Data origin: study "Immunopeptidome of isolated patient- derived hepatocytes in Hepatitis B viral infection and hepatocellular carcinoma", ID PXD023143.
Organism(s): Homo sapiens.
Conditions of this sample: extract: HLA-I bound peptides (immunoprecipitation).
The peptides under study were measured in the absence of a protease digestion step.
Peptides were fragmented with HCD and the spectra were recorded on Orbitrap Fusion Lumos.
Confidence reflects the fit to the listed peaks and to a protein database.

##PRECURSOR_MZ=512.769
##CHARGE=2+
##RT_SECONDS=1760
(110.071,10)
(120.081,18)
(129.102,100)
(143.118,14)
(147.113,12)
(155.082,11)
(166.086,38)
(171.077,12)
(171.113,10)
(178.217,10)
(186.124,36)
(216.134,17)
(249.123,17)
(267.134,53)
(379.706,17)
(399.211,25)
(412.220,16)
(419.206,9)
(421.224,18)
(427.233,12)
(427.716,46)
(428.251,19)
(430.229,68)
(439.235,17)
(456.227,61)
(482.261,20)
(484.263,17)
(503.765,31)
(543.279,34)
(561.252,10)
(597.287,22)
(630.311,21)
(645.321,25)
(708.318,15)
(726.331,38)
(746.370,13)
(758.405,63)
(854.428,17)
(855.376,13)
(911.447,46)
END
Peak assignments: 166.09 -> y1 | 267.13 -> y2 | 482.26 -> y4 | 597.29 -> y5 | 726.33 -> y6 | 854.43 -> y7 | 427.72 -> y7++ | 911.45 -> y8 | 456.23 -> y8++ | 171.11 -> b2 | 428.25 -> b4 | 543.28 -> b5 | 630.31 -> b6 | 758.41 -> b7 | 379.71 -> b7++ | 430.23 -> b8++ | 249.12 -> y2-H2O | 708.32 -> y6-H2O | 419.21 -> y7-NH3++ | 421.22 -> b8-H2O++ | 143.12 -> a2 | 503.77 -> precursor-H2O++ | 186.12 -> GK internal | 216.13 -> SK internal | 120.08 -> F immonium
First choice: LGKEDSKTF [0.99]
Calculated monoisotopic mass: 1023.5237 Da
Matched intensity: 71%
Source protein: Reticulocalbin-1 (RCN1, Q15293)
Species: Homo sapiens